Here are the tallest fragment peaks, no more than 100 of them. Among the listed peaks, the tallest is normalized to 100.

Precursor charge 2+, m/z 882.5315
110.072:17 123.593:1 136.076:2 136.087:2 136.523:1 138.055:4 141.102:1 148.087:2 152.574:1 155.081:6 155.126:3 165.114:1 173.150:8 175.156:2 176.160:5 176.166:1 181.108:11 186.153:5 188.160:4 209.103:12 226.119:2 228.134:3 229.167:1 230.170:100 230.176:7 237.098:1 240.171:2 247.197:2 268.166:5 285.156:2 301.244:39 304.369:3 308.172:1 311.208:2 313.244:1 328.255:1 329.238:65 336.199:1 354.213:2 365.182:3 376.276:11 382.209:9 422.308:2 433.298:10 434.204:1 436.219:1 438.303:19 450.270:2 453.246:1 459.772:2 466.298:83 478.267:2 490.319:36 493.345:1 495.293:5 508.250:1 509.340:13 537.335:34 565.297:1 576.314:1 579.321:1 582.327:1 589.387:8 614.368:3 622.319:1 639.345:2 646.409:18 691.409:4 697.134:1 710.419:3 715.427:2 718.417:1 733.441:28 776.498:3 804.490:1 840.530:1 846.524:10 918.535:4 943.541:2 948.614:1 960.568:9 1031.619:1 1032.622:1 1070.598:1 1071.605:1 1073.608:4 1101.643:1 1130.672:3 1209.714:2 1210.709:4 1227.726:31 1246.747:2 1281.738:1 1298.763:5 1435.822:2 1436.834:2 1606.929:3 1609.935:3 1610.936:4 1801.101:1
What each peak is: y1 at 376.276, y2 at 433.298, y3 at 490.319, y4 at 589.387, y5 at 646.409, y6 at 733.441, y7 at 846.524, y8 at 960.568, y10 at 1130.672, y11 at 1227.726, y11^2 at 614.368, y12 at 1298.763, y13 at 1435.822, y13^2 at 718.417, b1 at 329.238, b2 at 466.298, b3 at 537.335, b5 at 691.409, b6 at 804.490, b7 at 918.535, b7^2 at 459.772, b8 at 1031.619, y6-18 at 715.427, y8-17 at 943.541, y11-18 at 1209.714, y11-17 at 1210.709, y12-17 at 1281.738, a1 at 301.244, a2 at 438.303, a3 at 509.340, a6 at 776.498, int. PG at 155.081, int. HA-28 at 181.108, int. HA at 209.103, int. APG at 226.119, int. LN at 228.134, int. PGL at 268.166, int. GLN at 285.156, int. PGLN at 382.209, int. PGLNL at 495.293, int. PGLNLS at 582.327, imm(H) at 110.072, whole tag at 230.170, b8 13C at 1032.622, y13 13C at 1436.834
Peptide call: (tmt)-VHAPGLNLSGVGGK(tmt)
Probability correct: 99%
Also possible: -
Modifications: a TMT 6/10/11-plex tag on the N-terminus and a TMT 6/10/11-plex tag on K14 | Elemental formula: C73[13C]8H136N20[15N]2O21 | Precursor mass error: +1.4 ppm | Matched intensity: 84% | Bond coverage: 13 of 13 | Protein: Neuroblast differentiation-associated protein AHNAK (AHNAK, Q09666) | Protein positions: 5324-5337 | Neutral mass: 1763.048 Da | Order taken from the database: none

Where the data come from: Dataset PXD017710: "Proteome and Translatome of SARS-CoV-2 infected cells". The sample was obtained from Homo sapiens. Enzymatic digestion was performed using trypsin. These are HCD spectra acquired on Q Exactive HF.